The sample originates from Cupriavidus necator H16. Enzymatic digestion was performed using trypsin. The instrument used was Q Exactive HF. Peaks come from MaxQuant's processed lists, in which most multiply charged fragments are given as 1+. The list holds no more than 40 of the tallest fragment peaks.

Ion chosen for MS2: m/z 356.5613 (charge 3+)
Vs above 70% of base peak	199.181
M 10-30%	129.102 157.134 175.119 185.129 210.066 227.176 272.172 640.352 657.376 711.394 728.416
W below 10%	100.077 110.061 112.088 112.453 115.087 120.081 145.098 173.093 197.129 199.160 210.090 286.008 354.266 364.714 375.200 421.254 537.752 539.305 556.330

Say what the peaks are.
- immonium R-NH3, 112.088
- internal AT-CO, 145.098
- internal IA-CO, 157.134
- internal AT, 173.093
- y1, 175.119
- internal IA, 185.129
- a2, 199.181
- b2, 227.176
- y2, 272.172
- y7²⁺, 364.714
- y8²⁺, 421.254
- y5-NH3, 539.305
- y5, 556.330
- y6-NH3, 640.352
- y6, 657.376
- y7-NH3, 711.394
- y7, 728.416

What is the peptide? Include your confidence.
  ILIATGARPR - high

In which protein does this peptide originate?
FAD-dependent oxidoreductase (E6A55_18990, A0AAE5ZGT6), residues 171 to 180 (other genes whose proteins hold it: 1).